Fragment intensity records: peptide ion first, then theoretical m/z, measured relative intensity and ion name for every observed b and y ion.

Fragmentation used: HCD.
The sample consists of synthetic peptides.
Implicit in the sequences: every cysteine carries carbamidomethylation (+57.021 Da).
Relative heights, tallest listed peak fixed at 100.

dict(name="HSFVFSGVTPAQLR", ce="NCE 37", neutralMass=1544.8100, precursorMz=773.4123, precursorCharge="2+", peak_mz=[175.12, 225.10, 288.20, 372.17, 416.26, 431.22, 471.24, 530.27, 584.35, 618.30, 685.40, 762.36, 784.47, 841.49, 928.52, 1075.59, 1174.66, 1321.73, 1408.76], height=[33, 100, 6, 35, 3, 5, 18, 4, 26, 6, 12, 2, 8, 28, 53, 74, 35, 43, 30], ion=["y1", "b2", "y2", "b3", "y3", "b8(2+)", "b4", "b10(2+)", "y5", "b5", "y6", "b7", "y7", "y8", "y9", "y10", "y11", "y12", "y13"])

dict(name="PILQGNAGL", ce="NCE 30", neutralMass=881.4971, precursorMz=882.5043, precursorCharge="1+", peak_mz=[211.14, 324.23, 374.20, 431.22, 452.29, 509.31, 559.28, 623.35, 672.37, 694.39], height=[100, 86, 15, 18, 91, 34, 61, 48, 39, 53], ion=["b2", "b3", "y4", "y5", "b4", "b5", "y6", "b6", "y7", "b7"])

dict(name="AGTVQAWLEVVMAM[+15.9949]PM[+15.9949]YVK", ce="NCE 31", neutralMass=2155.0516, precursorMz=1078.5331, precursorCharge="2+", peak_mz=[147.11, 230.11, 246.18, 329.18, 409.24, 457.24, 528.28, 653.33, 714.36, 800.37, 827.44, 871.41, 956.48, 1002.45, 1055.55, 1101.51, 1154.62, 1200.58, 1329.63, 1442.71, 1628.79], height=[7, 26, 3, 14, 8, 17, 37, 100, 25, 24, 24, 33, 18, 35, 15, 36, 5, 21, 26, 18, 4], ion=["y1", "b3", "y2", "b4", "y3", "b5", "b6", "y5", "b7", "y6", "b8", "y7", "b9", "y8", "b10", "y9", "b11", "y10", "y11", "y12", "y13"])